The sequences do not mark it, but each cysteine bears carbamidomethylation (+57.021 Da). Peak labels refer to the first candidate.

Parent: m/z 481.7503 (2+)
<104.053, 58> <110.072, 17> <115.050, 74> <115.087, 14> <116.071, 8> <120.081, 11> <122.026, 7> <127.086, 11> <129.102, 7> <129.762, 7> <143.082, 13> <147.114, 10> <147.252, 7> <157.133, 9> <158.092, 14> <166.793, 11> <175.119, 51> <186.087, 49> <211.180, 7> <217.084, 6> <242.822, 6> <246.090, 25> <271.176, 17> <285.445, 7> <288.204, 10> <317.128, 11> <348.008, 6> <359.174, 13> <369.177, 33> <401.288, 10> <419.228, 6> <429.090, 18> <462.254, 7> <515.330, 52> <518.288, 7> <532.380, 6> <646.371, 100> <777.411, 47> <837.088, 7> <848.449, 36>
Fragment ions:
  104.053 imm M
  115.050 b1
  158.092 a2
  175.119 y1
  186.087 b2
  246.090 int MN
  271.176 y2-NH3
  288.204 y2
  317.128 b3
  359.174 int MNL
  401.288 y3
  515.330 y4
  646.371 y5
  777.411 y6
  848.449 y7
Best hit: (carb)-AAMMNLLR (prob. 99%)
Mods: carbamylation on the N-terminus; Chemical formula: C39H71N13O11S2; Calculated mass: 961.4837 Da; Bonds covered: 7 of 7; Protein: Inhibitor of nuclear factor kappa-B kinase subunit beta (IKBKB, O14920); Position in protein: 453-460; Protein's organism: Homo sapiens; Measured neutral mass: 961.486 Da

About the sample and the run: Biological source: Homo sapiens. Recorded for this sample: clinical group: histologically normal; time: adult; material: CD4+ T cells; extract: basic reversed-phase peptide fractionation; method: basic reversed-phase fractionation, LTQ Orbitrap Velos; fraction: 13. The proteins underwent trypsin digestion. For these spectra the fragmentation method was HCD.